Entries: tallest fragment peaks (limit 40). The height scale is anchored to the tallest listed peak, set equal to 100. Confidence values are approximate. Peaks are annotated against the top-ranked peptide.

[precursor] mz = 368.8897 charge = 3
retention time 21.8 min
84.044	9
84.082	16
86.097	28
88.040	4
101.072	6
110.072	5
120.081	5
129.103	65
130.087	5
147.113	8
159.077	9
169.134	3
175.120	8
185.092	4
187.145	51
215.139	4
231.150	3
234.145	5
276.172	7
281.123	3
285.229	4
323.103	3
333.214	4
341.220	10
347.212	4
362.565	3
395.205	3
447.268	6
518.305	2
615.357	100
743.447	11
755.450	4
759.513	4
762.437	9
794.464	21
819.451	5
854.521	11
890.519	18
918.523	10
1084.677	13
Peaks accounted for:
y1	175.12
y4	518.31
y5	615.36
y6	743.45
y7	890.52
b2	215.14
a2	187.15
int FK	276.17
Q-NH3 immonium	84.04
K-NH3 immonium	84.08
L/I immonium	86.10
Q immonium	101.07
F immonium	120.08
Proposed sequence: TIFKPQSKR
Certainty: 99%
Modified residues: none
Calculated monoisotopic mass: 1103.6451 Da
Error: +1.9 ppm
Protein's organism: Homo sapiens
Order taken from the database: T1-I2, Q6-K8

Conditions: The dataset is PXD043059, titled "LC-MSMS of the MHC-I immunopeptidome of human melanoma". The sample derives from Homo sapiens. Experimental condition: extract: MHC class I immunoprecipitated peptides. Undigested sample; no protease applied. The mass spectrometer was orbitrap.